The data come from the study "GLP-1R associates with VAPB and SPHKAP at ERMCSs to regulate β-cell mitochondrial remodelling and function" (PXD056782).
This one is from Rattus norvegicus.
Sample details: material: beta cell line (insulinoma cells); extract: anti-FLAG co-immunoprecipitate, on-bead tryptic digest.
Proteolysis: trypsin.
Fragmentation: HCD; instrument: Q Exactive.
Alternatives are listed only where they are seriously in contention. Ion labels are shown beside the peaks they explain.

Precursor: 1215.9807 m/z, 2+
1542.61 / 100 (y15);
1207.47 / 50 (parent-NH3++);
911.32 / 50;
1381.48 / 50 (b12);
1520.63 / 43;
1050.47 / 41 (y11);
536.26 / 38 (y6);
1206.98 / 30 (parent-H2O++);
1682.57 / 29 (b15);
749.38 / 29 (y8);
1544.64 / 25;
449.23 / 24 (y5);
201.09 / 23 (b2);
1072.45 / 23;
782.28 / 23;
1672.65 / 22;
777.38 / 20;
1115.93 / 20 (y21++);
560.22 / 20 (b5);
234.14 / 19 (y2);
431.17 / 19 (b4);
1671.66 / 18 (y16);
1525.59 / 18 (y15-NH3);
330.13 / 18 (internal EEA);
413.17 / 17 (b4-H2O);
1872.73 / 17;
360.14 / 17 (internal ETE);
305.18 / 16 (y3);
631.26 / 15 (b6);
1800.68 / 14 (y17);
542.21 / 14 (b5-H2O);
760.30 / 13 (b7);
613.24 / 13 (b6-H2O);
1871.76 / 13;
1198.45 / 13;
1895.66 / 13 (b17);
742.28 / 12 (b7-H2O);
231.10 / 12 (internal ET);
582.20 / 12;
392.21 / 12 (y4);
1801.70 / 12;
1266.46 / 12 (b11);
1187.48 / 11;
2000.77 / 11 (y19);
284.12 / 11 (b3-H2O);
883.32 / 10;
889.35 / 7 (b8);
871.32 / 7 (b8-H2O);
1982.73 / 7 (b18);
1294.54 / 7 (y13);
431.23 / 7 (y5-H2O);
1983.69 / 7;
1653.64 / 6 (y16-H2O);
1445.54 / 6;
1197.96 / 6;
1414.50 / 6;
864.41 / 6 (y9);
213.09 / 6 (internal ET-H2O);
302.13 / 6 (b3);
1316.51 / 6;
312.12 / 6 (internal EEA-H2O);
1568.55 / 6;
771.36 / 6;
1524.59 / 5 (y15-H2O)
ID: AETEEAEEPEEDGEDNVSGSASK + a sodium ion in place of a proton (+21.982 Da) (site open) (90%)
Protein's organism: Rattus norvegicus